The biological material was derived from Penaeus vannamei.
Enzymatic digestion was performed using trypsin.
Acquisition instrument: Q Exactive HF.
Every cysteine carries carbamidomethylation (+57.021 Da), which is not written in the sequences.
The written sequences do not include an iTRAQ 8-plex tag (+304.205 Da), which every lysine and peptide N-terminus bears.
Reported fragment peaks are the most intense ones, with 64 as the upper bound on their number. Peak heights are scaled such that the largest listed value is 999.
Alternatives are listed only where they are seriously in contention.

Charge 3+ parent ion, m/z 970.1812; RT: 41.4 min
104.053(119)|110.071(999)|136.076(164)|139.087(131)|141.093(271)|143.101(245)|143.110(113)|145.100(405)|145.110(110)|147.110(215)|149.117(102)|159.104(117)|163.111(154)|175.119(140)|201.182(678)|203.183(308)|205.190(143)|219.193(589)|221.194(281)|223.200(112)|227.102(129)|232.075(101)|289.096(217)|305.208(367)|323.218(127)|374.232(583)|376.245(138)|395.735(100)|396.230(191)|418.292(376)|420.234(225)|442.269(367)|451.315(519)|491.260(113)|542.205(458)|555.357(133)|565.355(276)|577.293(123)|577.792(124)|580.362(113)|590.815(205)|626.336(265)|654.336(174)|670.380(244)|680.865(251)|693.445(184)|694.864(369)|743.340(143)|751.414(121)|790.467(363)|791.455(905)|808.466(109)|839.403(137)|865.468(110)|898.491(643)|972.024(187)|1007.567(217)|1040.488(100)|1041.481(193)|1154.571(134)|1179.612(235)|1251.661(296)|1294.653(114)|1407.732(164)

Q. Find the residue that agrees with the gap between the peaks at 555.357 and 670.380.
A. With a residue mass of 115.027, aspartate (D) matches the gap of 115.023.

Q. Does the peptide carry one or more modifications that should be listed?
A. Yep: deamidation on N15.

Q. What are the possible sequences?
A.
1) HIDIDPANAHILDGN[+0.9840]AQDLEK	0.95

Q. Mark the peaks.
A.
* 110.071 = imm. H
* 395.735 = y_4-H2O²⁺
* 396.230 = y_4-NH3²⁺
* 442.269 = b_1
* 451.315 = y_1
* 555.357 = b_2
* 580.362 = y_2
* 590.815 = b_8²⁺
* 626.336 = b_9²⁺
* 670.380 = b_3
* 693.445 = y_3
* 694.864 = b_10²⁺
* 751.414 = b_11²⁺
* 790.467 = y_4-H2O
* 791.455 = y_4-NH3
* 808.466 = y_4
* 865.468 = b_13²⁺
* 898.491 = b_5
* 1007.567 = y_6
* 1179.612 = y_8
* 1251.661 = b_9
* 1294.653 = y_9
* 1407.732 = y_10